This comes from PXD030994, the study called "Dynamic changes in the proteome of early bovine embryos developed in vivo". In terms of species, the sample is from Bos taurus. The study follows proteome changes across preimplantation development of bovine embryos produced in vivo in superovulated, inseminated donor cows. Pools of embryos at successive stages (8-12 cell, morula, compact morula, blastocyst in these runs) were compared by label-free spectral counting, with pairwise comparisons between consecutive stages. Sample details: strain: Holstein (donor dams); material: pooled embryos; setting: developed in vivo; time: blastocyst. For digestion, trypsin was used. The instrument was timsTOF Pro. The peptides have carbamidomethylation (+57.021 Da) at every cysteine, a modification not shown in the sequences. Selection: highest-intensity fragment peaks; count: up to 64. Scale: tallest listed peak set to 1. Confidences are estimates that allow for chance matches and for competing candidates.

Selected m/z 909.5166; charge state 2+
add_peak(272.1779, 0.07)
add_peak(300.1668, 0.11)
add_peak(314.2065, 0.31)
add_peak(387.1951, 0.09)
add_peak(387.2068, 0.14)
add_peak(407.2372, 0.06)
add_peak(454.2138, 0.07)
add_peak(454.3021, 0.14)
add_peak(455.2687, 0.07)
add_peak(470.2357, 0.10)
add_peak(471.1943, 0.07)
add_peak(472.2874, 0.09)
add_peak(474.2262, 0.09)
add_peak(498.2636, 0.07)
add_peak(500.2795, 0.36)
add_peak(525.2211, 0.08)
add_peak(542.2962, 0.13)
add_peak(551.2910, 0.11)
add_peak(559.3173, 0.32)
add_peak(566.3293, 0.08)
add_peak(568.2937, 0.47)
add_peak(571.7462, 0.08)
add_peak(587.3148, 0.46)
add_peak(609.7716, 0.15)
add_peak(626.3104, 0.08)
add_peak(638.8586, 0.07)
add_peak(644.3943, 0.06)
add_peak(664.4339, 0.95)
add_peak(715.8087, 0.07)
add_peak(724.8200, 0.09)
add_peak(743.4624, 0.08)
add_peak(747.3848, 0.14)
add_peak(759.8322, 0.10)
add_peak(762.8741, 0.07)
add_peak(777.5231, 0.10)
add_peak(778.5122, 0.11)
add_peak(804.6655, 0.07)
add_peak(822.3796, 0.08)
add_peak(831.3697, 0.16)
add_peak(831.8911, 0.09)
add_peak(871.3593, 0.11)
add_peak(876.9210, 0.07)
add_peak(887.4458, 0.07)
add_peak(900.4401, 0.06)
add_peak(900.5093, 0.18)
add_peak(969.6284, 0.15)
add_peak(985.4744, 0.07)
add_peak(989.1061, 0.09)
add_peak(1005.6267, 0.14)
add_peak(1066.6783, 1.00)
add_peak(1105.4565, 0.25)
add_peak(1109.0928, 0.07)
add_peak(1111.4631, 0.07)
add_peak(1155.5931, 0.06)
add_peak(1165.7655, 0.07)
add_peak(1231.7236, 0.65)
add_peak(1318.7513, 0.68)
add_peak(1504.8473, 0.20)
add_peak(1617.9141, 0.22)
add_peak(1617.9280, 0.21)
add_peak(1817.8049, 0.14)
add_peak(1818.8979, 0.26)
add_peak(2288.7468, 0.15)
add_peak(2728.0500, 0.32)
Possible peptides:
#1 TVLWSPEDLIPLPLPK [0.99]
PTMs: none
Calculated mass: 1817.0339 Da
Mass error: -8.4 ppm
Matched intensity: 46%
Backbone bonds with an ion: 8 of 15
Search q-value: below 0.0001
Source protein: Zinc finger CCCH domain-containing protein 4 (ZC3H4, A0AAA9SY77)
Precursor neutral mass: 1817.019 Da
Residues the ladder does not order: T1-V2, P6-E7, D8-L9, P11-L12, P13-K16
Fragment ions: 314.2065 [b3+] | 454.3021 [y4+] | 472.2874 [a4+] | 500.2795 [b4+] | 559.3173 [a5+] | 568.2937 [PEDLI internal] | 587.3148 [b5+] | 664.4339 [y6+] | 777.5231 [y7+] | 900.5093 [p-H2O++] | 1005.6267 [y9+] | 1231.7236 [y11+] | 1318.7513 [y12+] | 1504.8473 [y13+] | 1617.9280 [y14+]